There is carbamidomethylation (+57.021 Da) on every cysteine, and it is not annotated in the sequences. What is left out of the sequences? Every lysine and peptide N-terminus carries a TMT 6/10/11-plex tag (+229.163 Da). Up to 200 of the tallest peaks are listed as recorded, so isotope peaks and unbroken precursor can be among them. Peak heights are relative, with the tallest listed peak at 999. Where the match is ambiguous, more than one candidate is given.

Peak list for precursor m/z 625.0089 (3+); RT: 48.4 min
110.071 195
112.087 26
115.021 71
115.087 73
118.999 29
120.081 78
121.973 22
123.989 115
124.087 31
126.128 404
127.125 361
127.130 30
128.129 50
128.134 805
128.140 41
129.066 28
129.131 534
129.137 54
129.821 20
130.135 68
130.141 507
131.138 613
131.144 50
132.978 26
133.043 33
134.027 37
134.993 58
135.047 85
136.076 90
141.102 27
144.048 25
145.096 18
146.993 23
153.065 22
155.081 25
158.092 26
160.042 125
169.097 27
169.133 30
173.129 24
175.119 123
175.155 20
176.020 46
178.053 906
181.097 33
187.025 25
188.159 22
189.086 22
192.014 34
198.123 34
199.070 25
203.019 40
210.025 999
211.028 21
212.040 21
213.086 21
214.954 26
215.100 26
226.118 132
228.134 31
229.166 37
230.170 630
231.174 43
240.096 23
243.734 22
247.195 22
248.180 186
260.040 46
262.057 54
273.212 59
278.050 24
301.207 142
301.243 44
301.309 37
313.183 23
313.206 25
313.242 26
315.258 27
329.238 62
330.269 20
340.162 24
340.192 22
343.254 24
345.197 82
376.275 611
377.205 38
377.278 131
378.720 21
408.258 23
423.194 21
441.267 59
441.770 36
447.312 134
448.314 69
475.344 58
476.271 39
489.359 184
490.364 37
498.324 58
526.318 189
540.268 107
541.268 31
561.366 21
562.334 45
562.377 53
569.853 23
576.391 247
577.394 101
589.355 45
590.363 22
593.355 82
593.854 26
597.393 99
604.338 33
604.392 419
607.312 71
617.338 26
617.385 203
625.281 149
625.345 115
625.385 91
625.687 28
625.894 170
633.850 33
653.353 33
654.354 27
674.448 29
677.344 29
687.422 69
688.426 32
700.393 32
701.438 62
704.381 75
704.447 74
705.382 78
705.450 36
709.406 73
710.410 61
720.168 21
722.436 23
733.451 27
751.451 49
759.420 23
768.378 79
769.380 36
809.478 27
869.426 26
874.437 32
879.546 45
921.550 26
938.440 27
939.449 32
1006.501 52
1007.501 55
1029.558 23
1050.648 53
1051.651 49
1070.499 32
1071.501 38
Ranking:
1) M(ox)YLDTSNVQSLK (prob. 0.99)
Elemental formula: C76[13C]8H139N17[15N]2O26S; Theoretical neutral mass: 1872.0068 Da; Precursor error: -1.1 ppm; Intensity explained: 45%; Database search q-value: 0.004; Residues the ladder does not order: S6-N7
Fragment ions: 376.28: y1, 489.36: y2, 576.39: y3, 704.45: y4, 377.21: b1, 540.27: b2, 653.35: b3, 768.38: b4, 869.43: b5, 1070.50: b7, 687.42: y4-NH3, 476.27: b2-CH4SO, 589.36: b3-CH4SO, 704.38: b4-CH4SO, 938.44: b6-H2O, 1006.50: b7-CH4SO, 136.08: immonium Y, 230.17: tag ion, 126.13: reporter ion, 127.13: reporter ion, 127.13: reporter ion, 128.13: reporter ion, 128.13: reporter ion, 128.14: reporter ion, 129.13: reporter ion, 129.14: reporter ion, 130.14: reporter ion, 130.14: reporter ion, 131.14: reporter ion, 131.14: reporter ion, 231.17: tag ion 13C, 377.28: y1 13C, 490.36: y2 13C, 541.27: b2 13C, 577.39: y3 13C, 590.36: b3-CH4SO 13C, 654.35: b3 13C, 688.43: y4-NH3 13C, 705.45: y4 13C, 769.38: b4 13C, 939.45: b6-H2O 13C, 1007.50: b7-CH4SO 13C, 1071.50: b7 13C

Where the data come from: enzyme=trypsin.